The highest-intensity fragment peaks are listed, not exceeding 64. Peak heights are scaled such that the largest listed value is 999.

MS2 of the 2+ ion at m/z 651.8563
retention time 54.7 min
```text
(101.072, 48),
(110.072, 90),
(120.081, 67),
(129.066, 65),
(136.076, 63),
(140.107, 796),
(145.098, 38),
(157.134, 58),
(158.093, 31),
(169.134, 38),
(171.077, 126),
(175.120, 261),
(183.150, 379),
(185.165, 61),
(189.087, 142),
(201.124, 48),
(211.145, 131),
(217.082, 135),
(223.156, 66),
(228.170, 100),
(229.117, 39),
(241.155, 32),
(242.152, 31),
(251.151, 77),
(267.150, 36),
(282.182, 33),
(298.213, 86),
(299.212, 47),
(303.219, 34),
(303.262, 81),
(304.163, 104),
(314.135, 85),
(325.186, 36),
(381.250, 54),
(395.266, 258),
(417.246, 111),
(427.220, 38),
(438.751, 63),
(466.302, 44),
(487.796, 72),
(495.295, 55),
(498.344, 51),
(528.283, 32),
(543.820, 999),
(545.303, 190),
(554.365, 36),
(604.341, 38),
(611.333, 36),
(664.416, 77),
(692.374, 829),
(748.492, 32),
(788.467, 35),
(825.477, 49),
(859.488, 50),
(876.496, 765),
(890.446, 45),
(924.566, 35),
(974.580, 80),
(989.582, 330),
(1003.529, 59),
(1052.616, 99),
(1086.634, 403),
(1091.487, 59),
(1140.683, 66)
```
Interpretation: TDPLK[Propionyl]FQIER
Match confidence: probable
Chemical formula: C59H95N15O18
Calculated mass: 1301.6980 Da
Error: +0.1 ppm
Matched intensity: 65%
Backbone bonds with an ion: 8 of 9
Measured neutral mass: 1301.698 Da
Residues whose order the peaks leave open: T1-D2
Matched peaks:
Q immonium	101.072
F immonium	120.081
y1-NH3	158.093
y1	175.120
int PL-CO	183.150
a2	189.087
int PL	211.145
b2	217.082
int QI	242.152
int LK[Propionyl]	298.213
y2	304.163
b3	314.135
int PLK[Propionyl]	395.266
y3	417.246
b4	427.220
y6^2	438.751
y7^2	495.295
y4-NH3	528.283
y8^2	543.820
y4	545.303
y5	692.374
y6	876.496
y7	989.582
y8	1086.634

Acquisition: The specimen is from Homo sapiens. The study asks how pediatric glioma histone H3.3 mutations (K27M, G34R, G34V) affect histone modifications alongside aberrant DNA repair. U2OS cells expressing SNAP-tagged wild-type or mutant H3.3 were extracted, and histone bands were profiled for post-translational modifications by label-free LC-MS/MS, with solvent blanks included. Sample conditions: strain: U2OS; material: cells (histone gel bands from total extract). Digestion was done with trypsin. Acquisition details: instrument Q Exactive HF, fragmentation HCD.